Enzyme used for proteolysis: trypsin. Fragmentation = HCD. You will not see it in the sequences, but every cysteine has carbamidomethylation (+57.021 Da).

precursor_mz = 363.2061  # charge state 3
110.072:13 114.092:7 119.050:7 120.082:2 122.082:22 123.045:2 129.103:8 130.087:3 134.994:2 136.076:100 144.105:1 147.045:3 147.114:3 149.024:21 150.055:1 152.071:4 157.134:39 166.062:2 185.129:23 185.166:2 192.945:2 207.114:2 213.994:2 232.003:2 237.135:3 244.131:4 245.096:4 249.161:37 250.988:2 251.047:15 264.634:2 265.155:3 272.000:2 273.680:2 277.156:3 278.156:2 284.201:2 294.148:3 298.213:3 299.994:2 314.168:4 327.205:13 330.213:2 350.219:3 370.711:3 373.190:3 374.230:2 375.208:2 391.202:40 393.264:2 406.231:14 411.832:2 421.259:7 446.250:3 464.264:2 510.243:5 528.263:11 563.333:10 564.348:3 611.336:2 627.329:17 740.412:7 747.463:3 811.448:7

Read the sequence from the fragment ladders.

The uncharged mass of the precursor at m/z 363.2061 (3+) is 1086.596 Da.

y ions read from the C-terminal end; the starting point is water plus a proton (19.018):
y1 147.114: +128.096 = K
y2 294.148: +147.034 = M(+15.99)
y3 391.202: +97.054 = P
y4 528.263: +137.061 = H
y5 627.329: +99.066 = V
y6 740.412: +113.083 = L/I
y7 811.448: +71.036 = A
Subtracting the last y ion from MH+: 276.16 = possibly L/I + Y

What the steps support is [gap 276.16]ALVHPM[Oxidation]K; they leave the rest open. L = Leu or Ile.

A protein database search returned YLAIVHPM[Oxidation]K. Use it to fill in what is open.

276.16 = YL (calculated 276.147)
Calculated mass 1086.590 Da; observed 1086.596 Da.

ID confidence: 99%
Identified fragments:
m/z 110.072: imm H
m/z 129.103: y1-H2O+
m/z 130.087: y1-NH3+
m/z 136.076: imm Y
m/z 147.114: y1+
m/z 157.134: internal LA-CO
m/z 185.129: internal LA
m/z 237.135: internal VH
m/z 245.096: internal PM[Oxidation]
m/z 249.161: a2+
m/z 264.634: y4++
m/z 277.156: b2+
m/z 294.148: y2+
m/z 298.213: internal LAI
m/z 314.168: y5++
m/z 327.205: y3-CH4SO+
m/z 350.219: internal IVH
m/z 370.711: y6++
m/z 373.190: y3-H2O+
m/z 374.230: y7-CH4SO++
m/z 391.202: y3+
m/z 406.231: y7++
m/z 421.259: internal AIVH
m/z 464.264: y4-CH4SO+
m/z 528.263: y4+
m/z 563.333: y5-CH4SO+
m/z 627.329: y5+
m/z 740.412: y6+
m/z 811.448: y7+